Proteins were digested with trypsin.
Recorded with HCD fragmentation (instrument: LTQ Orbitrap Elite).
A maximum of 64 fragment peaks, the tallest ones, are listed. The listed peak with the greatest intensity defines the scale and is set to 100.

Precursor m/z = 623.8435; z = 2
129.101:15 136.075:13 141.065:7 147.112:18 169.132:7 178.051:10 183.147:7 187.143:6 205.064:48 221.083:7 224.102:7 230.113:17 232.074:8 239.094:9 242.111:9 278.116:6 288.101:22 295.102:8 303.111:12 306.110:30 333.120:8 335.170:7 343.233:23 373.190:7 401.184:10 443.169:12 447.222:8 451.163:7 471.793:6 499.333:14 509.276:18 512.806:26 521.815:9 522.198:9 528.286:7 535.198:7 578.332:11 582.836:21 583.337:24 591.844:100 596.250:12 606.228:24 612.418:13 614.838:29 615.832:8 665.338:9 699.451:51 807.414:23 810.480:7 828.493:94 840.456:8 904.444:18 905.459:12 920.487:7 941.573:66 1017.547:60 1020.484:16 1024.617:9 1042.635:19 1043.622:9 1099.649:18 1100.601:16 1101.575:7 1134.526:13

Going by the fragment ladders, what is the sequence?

Given a precursor m/z of 623.8435 and a charge of 2+, the neutral mass equals 1245.672 Da.

y ladder, starting at 19.018 for water plus a proton, read from the C-terminus:
y1 147.112: +128.094 = K
y3 343.233: +196.121 = a gap, perhaps P + V
y4 499.333: +156.100 = R
y5 612.418: +113.085 = L/I
y6 699.451: +87.033 = S
y7 828.493: +129.042 = E
y8 941.573: +113.080 = L/I
y10 1099.649: +158.076 = a gap, perhaps A + S, or G + T
Final y -> MH+: 147.03 = M(+15.99)

b series | from N-terminus | start H+ (1.007):
b2 205.064: +204.057 = a gap, perhaps G + M(+15.99)
b3 306.110: +101.046 = T
b ion 904.444: +598.334 = a gap, left open
From the final b ion to the whole peptide (MH+ minus water): 324.23 = a gap, left open

Between the cleavages of b 205.064 and y 1099.649, by the precursor mass: 57.03 = G

What the steps support is M[+15.9949]GTLESLR<gap 196.121>K; they leave the rest open. L = Leu or Ile.

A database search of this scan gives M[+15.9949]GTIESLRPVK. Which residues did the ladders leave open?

The gap of 196.121 is PV, calculated 196.121.
Calculated mass 1245.675 Da; observed 1245.672 Da.

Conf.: secure
Peak identities: 129.10 = y1-H2O, 141.07 = b2-CH4SO, 147.11 = y1, 205.06 = b2, 242.11 = b3-CH4SO, 278.12 = a3, 288.10 = b3-H2O, 306.11 = b3, 343.23 = y3, 401.18 = b4-H2O, 499.33 = y4, 512.81 = y9-H2O 2+, 521.82 = y9 2+, 591.84 = prec-CH4SO 2+, 612.42 = y5, 614.84 = prec-H2O 2+, 699.45 = y6, 810.48 = y7-H2O, 828.49 = y7, 840.46 = b8-CH4SO, 904.44 = b8, 941.57 = y8, 1024.62 = y9-H2O, 1099.65 = y10